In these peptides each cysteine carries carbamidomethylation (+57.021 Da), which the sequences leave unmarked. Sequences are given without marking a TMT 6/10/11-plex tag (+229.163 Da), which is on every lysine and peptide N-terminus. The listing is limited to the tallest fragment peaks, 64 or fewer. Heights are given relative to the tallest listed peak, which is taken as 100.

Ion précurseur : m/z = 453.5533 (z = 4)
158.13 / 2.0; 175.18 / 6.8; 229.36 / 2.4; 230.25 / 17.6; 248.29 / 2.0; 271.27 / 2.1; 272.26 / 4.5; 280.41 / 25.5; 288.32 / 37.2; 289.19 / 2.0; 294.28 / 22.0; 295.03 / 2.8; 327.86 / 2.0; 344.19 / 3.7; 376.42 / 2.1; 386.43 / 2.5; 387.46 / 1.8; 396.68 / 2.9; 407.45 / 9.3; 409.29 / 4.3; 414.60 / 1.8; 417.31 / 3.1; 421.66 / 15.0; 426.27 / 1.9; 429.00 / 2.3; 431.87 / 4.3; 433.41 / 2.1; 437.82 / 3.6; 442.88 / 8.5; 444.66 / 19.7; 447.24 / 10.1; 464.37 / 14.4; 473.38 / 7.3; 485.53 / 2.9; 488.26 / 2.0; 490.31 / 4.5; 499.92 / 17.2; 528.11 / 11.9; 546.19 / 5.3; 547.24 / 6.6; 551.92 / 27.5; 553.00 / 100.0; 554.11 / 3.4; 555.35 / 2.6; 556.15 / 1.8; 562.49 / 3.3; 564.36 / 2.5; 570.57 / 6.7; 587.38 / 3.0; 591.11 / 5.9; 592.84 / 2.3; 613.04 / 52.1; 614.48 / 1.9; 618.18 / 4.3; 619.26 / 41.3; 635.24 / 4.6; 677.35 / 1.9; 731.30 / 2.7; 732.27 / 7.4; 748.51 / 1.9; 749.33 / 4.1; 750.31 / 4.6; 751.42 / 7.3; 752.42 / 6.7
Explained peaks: {"376.42": "y1", "473.38": "y2", "464.37": "y4++", "499.92": "y5++", "564.36": "y6++", "613.04": "y7++", "587.38": "b1", "294.28": "b1++", "407.45": "b3++", "442.88": "b4++", "447.24": "b6+++"}
Suggested sequence: KPEAPKPK
Est. probability: 99%
Intensity explained: 25% | Cleavages seen: 6 of 7 | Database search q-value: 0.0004 | Species: Paratrimastix pyriformis | Precursor neutral mass: 1810.184 Da | Stretches of unproven order: P5-K6

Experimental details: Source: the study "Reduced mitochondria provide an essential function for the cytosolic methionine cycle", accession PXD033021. The sample analysed here came from Paratrimastix pyriformis. Digestion of the proteins employed trypsin. Measured on Orbitrap Fusion (CID). Fragment m/z values are accurate only to about 0.5.